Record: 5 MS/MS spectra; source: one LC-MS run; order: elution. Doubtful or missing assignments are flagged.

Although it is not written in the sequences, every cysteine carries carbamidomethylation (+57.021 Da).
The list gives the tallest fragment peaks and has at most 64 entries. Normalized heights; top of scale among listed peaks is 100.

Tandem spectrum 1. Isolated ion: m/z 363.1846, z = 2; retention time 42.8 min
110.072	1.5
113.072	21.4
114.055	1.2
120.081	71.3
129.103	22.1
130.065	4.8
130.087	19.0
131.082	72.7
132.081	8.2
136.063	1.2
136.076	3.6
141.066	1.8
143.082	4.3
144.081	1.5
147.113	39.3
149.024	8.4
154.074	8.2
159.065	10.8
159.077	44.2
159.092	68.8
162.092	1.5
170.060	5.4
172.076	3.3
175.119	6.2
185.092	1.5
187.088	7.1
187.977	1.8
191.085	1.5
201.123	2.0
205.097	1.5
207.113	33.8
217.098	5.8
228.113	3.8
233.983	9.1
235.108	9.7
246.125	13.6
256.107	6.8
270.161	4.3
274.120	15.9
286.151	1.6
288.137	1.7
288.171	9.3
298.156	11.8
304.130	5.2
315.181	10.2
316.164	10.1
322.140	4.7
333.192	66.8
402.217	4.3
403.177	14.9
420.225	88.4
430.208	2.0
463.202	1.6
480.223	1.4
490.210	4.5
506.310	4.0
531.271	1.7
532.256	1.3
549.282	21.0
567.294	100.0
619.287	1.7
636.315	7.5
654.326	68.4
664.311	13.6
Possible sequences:
  ASFSWK 99%
Calculated monoisotopic mass: 724.3544 Da
Precursor error: +0.3 ppm
Peaks accounted for: [(147.113, "y1"), (333.192, "y2"), (420.225, "y3"), (567.294, "y4"), (654.326, "y5"), (159.077, "b2"), (129.103, "y1-H2O"), (130.087, "y1-NH3"), (315.181, "y2-H2O"), (316.164, "y2-NH3"), (402.217, "y3-H2O"), (549.282, "y4-H2O"), (636.315, "y5-H2O"), (141.066, "b2-H2O"), (288.137, "b3-H2O"), (131.082, "a2"), (207.113, "SF-CO internal"), (217.098, "SF-H2O internal"), (235.108, "SF internal"), (246.125, "SW-CO internal"), (256.107, "SW-H2O internal"), (274.120, "SW internal"), (304.130, "SFS-H2O internal"), (322.140, "SFS internal"), (120.081, "immonium F"), (159.092, "immonium W")]

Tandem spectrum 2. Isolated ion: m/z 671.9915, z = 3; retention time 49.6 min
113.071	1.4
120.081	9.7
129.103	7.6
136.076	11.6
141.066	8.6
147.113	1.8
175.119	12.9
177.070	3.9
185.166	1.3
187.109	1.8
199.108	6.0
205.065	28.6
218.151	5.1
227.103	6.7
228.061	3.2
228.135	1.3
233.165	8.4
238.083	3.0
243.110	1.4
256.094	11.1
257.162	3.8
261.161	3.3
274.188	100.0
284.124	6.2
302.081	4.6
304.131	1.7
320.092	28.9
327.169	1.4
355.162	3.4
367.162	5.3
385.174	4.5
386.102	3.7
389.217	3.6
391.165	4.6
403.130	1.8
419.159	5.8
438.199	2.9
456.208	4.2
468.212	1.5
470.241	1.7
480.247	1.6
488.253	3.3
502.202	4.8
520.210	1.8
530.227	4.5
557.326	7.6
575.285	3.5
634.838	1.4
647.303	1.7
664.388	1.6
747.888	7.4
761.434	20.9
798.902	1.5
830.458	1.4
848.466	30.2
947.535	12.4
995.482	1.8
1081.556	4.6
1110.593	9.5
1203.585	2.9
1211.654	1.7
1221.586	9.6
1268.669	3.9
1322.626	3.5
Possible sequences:
  M[+15.9949]GDVTPEGTYVSPFKDVR 99%
Calculated monoisotopic mass: 2012.9513 Da
Precursor error: +0.7 ppm
Peaks accounted for: [(175.119, "y1"), (274.188, "y2"), (389.217, "y3"), (664.388, "y5"), (761.434, "y6"), (848.466, "y7"), (947.535, "y8"), (1110.593, "y9"), (1211.654, "y10"), (1268.669, "y11"), (634.838, "y11++"), (747.888, "y13++"), (205.065, "b2"), (320.092, "b3"), (419.159, "b4"), (520.210, "b5"), (257.162, "y2-NH3"), (830.458, "y7-H2O"), (141.066, "b2-CH4SO"), (256.094, "b3-CH4SO"), (302.081, "b3-H2O"), (355.162, "b4-CH4SO"), (456.208, "b5-CH4SO"), (502.202, "b5-H2O"), (177.070, "a2"), (391.165, "a4"), (187.109, "VS internal"), (199.108, "TP internal"), (227.103, "PE internal"), (284.124, "PEG internal"), (385.174, "TPEG internal"), (488.253, "PFKD internal"), (647.303, "PEGTYV internal"), (120.081, "immonium F"), (136.076, "immonium Y")]

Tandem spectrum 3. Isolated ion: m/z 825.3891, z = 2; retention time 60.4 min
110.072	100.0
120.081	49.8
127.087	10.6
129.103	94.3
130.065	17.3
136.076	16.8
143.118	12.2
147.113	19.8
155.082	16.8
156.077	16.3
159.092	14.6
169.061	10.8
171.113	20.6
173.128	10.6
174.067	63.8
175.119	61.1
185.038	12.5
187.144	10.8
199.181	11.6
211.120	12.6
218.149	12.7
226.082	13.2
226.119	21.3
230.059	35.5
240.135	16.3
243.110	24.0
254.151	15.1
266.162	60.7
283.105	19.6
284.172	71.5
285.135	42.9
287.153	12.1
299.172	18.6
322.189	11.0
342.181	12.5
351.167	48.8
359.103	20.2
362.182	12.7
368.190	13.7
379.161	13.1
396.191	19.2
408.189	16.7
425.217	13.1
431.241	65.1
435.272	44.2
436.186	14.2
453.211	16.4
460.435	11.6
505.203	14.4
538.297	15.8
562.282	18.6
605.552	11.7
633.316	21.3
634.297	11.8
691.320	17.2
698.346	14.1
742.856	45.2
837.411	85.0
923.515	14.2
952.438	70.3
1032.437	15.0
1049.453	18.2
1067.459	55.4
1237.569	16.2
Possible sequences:
  LGQNGLDN[+0.9840]GFAMFHK 99%
Calculated monoisotopic mass: 1648.7668 Da
Precursor error: -1.9 ppm
Peaks accounted for: [(147.113, "y1"), (284.172, "y2"), (431.241, "y3"), (562.282, "y4"), (633.316, "y5"), (837.411, "y7"), (952.438, "y8"), (1067.459, "y9"), (1237.569, "y11"), (171.113, "b2"), (299.172, "b3"), (698.346, "b7"), (129.103, "y1-H2O"), (266.162, "y2-H2O"), (1049.453, "y9-H2O"), (396.191, "b4-NH3"), (453.211, "b5-NH3"), (143.118, "a2"), (243.110, "QN internal"), (285.135, "FH internal"), (110.072, "immonium H"), (120.081, "immonium F")]

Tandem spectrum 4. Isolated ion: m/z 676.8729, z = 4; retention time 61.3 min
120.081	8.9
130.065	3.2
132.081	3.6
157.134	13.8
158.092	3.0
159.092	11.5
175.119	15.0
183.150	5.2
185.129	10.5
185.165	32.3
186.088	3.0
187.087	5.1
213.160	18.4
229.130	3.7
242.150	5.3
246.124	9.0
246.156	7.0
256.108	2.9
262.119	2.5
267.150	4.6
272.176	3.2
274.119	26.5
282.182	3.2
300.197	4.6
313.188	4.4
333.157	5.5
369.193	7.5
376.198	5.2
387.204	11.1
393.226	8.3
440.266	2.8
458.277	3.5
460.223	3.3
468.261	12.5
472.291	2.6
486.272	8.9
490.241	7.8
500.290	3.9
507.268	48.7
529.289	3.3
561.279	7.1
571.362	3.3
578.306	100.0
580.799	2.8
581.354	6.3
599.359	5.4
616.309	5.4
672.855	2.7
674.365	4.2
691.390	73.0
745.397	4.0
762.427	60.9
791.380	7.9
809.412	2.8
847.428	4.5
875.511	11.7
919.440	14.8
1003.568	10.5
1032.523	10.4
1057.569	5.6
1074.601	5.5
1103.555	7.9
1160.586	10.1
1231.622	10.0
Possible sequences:
  VLSWIPSNNHQLQLAGALAIANFAR 99%
Calculated monoisotopic mass: 2703.4609 Da
Precursor error: +0.6 ppm
Peaks accounted for: [(175.119, "y1"), (246.156, "y2"), (393.226, "y3"), (507.268, "y4"), (578.306, "y5"), (691.390, "y6"), (762.427, "y7"), (875.511, "y8"), (1003.568, "y10"), (1074.601, "y11"), (213.160, "b2"), (486.272, "b4"), (599.359, "b5"), (158.092, "y1-NH3"), (229.130, "y2-NH3"), (376.198, "y3-NH3"), (490.241, "y4-NH3"), (561.279, "y5-NH3"), (674.365, "y6-NH3"), (745.397, "y7-NH3"), (529.289, "y11-NH3++"), (282.182, "b3-H2O"), (468.261, "b4-H2O"), (185.165, "a2"), (458.277, "a4"), (571.362, "a5"), (157.134, "LA-CO internal"), (185.129, "LA internal"), (186.088, "AN internal"), (242.150, "QL internal"), (246.124, "SW-CO internal"), (256.108, "SW-H2O internal"), (262.119, "NF internal"), (274.119, "SW internal"), (313.188, "QLA internal"), (333.157, "ANF internal"), (369.193, "LSW-H2O internal"), (387.204, "LSW internal"), (500.290, "LSWI internal"), (120.081, "immonium F"), (159.092, "immonium W")]

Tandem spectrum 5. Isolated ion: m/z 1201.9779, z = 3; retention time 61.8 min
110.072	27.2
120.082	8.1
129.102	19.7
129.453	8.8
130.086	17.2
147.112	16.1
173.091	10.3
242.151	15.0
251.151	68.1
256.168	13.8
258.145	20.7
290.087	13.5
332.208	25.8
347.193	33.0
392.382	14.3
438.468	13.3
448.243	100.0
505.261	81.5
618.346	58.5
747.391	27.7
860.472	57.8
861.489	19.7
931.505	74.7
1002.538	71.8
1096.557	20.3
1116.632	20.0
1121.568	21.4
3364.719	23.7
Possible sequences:
  HLVTMATSEHVIM[+15.9949]QNEALVALALIAALELGTAEK 65%
  HLVTM[+15.9949]ATSEHVIMQNEALVALALIAALELGTAEK 25%
Peaks accounted for, taking the likeliest candidate: [(147.112, "y1"), (347.193, "y3"), (448.243, "y4"), (505.261, "y5"), (618.346, "y6"), (747.391, "y7"), (860.472, "y8"), (931.505, "y9"), (1002.538, "y10"), (251.151, "b2"), (1096.557, "b20++"), (129.102, "y1-H2O"), (130.086, "y1-NH3"), (258.145, "y2-H2O"), (332.208, "b3-H2O"), (173.091, "AT internal"), (256.168, "ALA internal"), (110.072, "immonium H")]

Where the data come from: Organism of origin: Homo sapiens. Proteolysis: trypsin. The fragmentation method was HCD.